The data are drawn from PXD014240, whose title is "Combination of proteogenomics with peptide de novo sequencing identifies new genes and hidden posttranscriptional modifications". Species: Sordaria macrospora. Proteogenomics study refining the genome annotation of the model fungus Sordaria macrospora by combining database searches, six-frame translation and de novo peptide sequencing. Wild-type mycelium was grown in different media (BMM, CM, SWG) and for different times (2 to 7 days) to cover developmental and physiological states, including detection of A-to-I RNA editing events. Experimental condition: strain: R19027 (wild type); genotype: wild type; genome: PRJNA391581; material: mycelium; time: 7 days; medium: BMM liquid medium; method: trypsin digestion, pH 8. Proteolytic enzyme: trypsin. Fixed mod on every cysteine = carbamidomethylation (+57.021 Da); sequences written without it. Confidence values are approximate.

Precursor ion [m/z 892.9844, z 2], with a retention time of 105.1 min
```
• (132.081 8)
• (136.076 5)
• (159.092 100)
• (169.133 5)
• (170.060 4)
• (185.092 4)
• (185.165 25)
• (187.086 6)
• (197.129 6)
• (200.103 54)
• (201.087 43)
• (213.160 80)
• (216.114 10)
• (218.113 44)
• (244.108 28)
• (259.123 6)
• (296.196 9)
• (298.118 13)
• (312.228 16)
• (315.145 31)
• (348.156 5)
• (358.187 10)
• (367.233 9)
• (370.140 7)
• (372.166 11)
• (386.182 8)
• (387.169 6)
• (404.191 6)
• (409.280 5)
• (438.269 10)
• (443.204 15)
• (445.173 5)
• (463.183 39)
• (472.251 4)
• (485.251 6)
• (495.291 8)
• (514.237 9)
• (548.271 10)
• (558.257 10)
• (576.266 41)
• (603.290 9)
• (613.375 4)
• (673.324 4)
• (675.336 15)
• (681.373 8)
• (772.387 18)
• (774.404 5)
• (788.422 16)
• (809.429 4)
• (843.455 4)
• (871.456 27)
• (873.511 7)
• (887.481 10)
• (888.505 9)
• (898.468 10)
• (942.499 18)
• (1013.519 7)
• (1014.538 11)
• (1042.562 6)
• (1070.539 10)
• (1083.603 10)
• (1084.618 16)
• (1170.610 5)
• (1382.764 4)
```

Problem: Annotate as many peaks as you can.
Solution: y2 at 218.113 | y3 at 404.191 | y6 at 603.290 | y9 at 898.468 | b2 at 213.160 | b3 at 312.228 | b4 at 409.280 | b7 at 774.404 | b8 at 887.481 | b10 at 1083.603 | y2-H2O at 200.103 | y2-NH3 at 201.087 | y3-H2O at 386.182 | y3-NH3 at 387.169 | y4-H2O at 443.204 | a2 at 185.165 | internal PVV at 296.196 | internal AGW at 315.145 | internal PSY at 348.156 | internal PVVA at 367.233 | internal GWQ at 372.166 | internal PVVAA at 438.269 | internal PSYD at 463.183 | internal PVVAAG at 495.291 | internal PSYDL at 576.266 | imm(Y) at 136.076 | imm(W) at 159.092

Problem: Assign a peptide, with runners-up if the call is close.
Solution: VLVPSYDLPVVAAGWQA
Certainty: 0.99

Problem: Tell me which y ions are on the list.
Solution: y2, y3, y6 and y9.

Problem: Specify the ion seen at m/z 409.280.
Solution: The peak at m/z 409.280 comes from b4, that is, the first 4 residues (VLVP), charge 1+.

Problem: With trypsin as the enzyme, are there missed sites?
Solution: The peptide contains none.